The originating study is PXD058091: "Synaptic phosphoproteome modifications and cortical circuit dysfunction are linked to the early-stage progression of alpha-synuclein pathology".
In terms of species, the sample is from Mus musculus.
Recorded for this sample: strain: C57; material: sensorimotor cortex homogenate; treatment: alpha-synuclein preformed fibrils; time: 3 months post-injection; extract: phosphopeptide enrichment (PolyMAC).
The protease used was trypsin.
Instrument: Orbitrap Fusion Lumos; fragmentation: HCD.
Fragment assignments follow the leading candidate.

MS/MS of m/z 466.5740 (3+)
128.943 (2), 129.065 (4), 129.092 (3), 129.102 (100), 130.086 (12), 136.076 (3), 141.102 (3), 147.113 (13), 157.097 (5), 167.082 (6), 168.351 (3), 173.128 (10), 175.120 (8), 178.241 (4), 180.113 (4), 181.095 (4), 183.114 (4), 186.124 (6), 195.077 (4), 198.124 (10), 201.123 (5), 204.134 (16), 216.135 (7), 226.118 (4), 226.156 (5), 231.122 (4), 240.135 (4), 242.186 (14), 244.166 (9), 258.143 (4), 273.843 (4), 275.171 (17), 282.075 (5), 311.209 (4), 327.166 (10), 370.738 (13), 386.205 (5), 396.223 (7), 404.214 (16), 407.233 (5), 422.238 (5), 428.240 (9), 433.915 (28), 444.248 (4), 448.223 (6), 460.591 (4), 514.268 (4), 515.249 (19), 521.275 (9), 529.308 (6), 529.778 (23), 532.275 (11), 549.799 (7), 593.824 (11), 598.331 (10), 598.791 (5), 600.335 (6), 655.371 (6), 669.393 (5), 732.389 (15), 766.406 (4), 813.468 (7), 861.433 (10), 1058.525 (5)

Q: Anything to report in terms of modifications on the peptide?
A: Yes, it is modified: phosphorylation on S3.

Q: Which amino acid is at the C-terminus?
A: The residue is lysine (K).

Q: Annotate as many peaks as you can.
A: 147.113 [y1], 204.134 [y2], 275.171 [y3], 404.214 [y4], 532.275 [y5], 732.389 [y7], 861.433 [y8], 242.186 [b2], 129.102 [y1-18], 130.086 [y1-17], 186.124 [y2-18], 258.143 [y3-17], 386.205 [y4-18], 515.249 [y5-17], 529.778 [y10-98^2+], 593.824 [y11-98^2+], 311.209 [b3-98], 655.371 [b6-98], 433.915 [parent-98^3+]

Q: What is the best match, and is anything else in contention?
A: LKS(ph)KESLQEAGK, 0.99